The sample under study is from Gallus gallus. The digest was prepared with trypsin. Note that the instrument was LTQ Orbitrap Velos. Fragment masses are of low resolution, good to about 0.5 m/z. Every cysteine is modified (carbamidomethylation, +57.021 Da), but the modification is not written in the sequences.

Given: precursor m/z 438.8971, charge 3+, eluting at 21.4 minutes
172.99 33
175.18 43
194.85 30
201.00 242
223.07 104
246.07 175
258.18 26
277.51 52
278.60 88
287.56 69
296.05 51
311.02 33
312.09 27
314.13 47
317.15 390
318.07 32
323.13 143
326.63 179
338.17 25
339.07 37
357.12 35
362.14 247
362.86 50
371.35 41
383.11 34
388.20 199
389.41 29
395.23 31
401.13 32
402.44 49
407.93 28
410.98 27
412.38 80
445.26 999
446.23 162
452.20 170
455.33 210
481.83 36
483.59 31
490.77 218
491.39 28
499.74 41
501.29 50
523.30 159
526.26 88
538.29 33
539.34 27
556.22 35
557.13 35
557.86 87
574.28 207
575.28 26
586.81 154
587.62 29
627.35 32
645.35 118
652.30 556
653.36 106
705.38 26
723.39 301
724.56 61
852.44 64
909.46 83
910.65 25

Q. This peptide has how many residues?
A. Peptide length = 13 residues.

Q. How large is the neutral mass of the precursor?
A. Take the m/z, subtract 1.00728, multiply what remains by 3, and you get 1313.669 Da.

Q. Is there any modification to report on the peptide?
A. Negative.

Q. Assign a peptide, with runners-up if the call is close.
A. EALRAEAEGAAAR
ID confidence: firm, 99%

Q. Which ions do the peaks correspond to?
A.
- a2, 172.99
- y1, 175.18
- b2, 201.00
- y5++, 223.07
- y2, 246.07
- y6-H2O++, 278.60
- b3, 314.13
- y3, 317.15
- y7++, 323.13
- b6-H2O++, 326.63
- b7-H2O++, 362.14
- y4, 388.20
- y5, 445.26
- y5 iso1, 446.23
- b4-H2O, 452.20
- b9-H2O++, 455.33
- b10-H2O++, 490.77
- b10++, 499.74
- y10++, 501.29
- b5-H2O, 523.30
- b11-H2O++, 526.26
- y6-H2O, 556.22
- y11++, 557.86
- y6, 574.28
- y6 iso1, 575.28
- y7, 645.35
- b6-H2O, 652.30
- b6-H2O iso1, 653.36
- b7-H2O, 723.39
- b7-H2O iso1, 724.56
- b8-H2O, 852.44
- b9-H2O, 909.46
- b9-H2O iso1, 910.65

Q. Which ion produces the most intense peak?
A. m/z 445.26 is assigned as y5, that is, the last 5 residues (GAAAR), charge 1+.

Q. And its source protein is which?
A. Olfactomedin-like protein 3 (OLFML3, Q25C36), residues 72 to 84.

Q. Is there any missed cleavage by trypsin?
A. 1, on the C-terminal side of R4.

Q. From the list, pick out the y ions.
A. y1, y2, y3, y4, y5, y6, y7, y10 and y11.